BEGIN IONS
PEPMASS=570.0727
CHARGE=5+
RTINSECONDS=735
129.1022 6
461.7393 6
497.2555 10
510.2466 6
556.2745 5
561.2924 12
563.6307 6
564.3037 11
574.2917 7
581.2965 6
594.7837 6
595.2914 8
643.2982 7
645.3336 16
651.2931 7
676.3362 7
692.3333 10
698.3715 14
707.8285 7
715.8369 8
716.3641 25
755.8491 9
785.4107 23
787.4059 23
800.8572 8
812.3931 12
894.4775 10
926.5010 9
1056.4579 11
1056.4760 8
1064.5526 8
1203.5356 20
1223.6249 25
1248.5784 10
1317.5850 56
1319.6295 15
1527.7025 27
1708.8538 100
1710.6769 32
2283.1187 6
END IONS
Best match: (+42.01)-AEQEKPKEEHAPINFDENHEEKR
How sure: 0.90
Elemental formula: C121H184N36O44 | Monoisotopic mass: 2845.3267 Da | Error: +0.1 ppm | Bonds covered: 10 of 22 | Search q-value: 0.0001 | From protein: Plasma membrane ATPase (CHLRE_03g164600v5, A8IFK0) | Order not fixed by the main ion series: A1-E9, D16-E17, E20-R23
Peak labels: 556.27 = b_9++, 561.29 = y_4+, 692.33 = internal PKEEHA, 698.37 = y_5+, 715.84 = y_11++, 755.85 = y_12-NH3++, 812.39 = y_6+, 1056.48 = y_8+, 1203.54 = y_9+, 1248.58 = b_10+, 1317.59 = y_10+, 1319.63 = b_11+, 1527.70 = y_12+

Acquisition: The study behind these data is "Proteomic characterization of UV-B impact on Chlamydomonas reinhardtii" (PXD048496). Sampled organism(s): Chlamydomonas reinhardtii. Sample conditions: material: cells, membrane-enriched pellet; treatment: control (UV-B blocked); time: 16 h; medium: High Salt Medium. Proteins were cut into peptides with trypsin. Mass spectrometer used: Q Exactive HF.